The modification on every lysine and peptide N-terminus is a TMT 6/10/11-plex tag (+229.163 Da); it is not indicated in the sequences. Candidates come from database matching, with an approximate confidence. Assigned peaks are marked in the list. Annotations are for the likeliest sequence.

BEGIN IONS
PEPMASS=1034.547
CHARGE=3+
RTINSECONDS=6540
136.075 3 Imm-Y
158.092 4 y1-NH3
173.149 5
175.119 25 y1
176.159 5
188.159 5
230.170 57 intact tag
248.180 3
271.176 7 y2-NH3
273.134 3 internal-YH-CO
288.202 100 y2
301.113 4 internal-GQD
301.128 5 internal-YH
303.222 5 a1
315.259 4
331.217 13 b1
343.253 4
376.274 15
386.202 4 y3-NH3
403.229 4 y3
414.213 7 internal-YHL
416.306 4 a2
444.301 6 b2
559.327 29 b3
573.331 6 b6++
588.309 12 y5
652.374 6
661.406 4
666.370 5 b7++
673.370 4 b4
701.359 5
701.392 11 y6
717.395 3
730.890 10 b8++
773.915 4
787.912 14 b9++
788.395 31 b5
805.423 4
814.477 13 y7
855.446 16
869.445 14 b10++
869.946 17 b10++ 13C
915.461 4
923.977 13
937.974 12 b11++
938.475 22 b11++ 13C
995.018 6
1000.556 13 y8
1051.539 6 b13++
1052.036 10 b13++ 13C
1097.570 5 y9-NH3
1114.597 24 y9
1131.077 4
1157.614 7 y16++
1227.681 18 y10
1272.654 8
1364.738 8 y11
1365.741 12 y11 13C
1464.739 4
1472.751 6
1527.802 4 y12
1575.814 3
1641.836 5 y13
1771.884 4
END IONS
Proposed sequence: TIDNDKWENYHLNWLLGQDIR (0.99)
PTMs: only the fixed ones
Bond coverage: 19 of 20
Precursor neutral mass: 3100.619 Da
Order not shown by the fragments: G17-Q18

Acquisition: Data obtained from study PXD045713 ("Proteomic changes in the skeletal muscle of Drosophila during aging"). Organism: Drosophila melanogaster. Recorded for this sample: run type: fraction series; strain: w1118; material: thorax (skeletal muscle), male; mixed conditions: age 1 week and 8 weeks; fraction: 1. Proteins were digested with trypsin. The instrument in this experiment was Orbitrap Fusion; ions were fragmented by HCD.